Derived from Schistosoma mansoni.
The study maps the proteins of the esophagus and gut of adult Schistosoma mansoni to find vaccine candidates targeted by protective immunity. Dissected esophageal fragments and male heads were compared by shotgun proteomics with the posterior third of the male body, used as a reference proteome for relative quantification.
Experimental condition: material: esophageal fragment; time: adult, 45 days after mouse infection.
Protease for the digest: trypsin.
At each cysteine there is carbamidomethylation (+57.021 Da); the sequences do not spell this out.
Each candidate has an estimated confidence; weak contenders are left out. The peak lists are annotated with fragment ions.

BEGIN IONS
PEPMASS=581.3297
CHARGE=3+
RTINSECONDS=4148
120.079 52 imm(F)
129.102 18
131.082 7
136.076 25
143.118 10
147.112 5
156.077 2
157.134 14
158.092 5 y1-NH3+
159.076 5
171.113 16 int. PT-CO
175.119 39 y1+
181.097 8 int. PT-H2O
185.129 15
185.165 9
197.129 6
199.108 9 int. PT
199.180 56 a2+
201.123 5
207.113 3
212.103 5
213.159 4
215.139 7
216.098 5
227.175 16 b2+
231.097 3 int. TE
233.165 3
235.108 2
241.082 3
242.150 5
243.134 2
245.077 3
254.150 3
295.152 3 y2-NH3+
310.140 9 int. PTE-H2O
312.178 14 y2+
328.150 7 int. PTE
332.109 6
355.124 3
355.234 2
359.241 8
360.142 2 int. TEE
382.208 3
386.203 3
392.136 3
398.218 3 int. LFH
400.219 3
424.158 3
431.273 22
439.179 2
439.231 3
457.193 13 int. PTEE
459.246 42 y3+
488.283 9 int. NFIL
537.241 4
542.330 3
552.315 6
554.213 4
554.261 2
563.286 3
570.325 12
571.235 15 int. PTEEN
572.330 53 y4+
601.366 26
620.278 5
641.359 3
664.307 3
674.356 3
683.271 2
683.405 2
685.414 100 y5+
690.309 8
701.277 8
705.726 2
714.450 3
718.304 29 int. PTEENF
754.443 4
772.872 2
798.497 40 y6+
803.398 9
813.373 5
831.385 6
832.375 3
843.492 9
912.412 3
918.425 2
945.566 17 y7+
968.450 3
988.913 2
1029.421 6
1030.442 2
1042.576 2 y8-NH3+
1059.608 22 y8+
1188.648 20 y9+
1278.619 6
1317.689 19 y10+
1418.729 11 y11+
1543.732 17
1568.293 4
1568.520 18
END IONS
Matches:
* ILPTEENFILLFHR | highly likely
Mods: none; Elemental formula: C83H128N20O21; Calculated monoisotopic mass: 1740.9563 Da; Precursor mass error: +6.3 ppm; Explained intensity: 60%; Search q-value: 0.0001; Source protein: Calbindin-32, putative (A0A3Q0KMU9); Species: Schistosoma mansoni; Order not fixed by the main ion series: none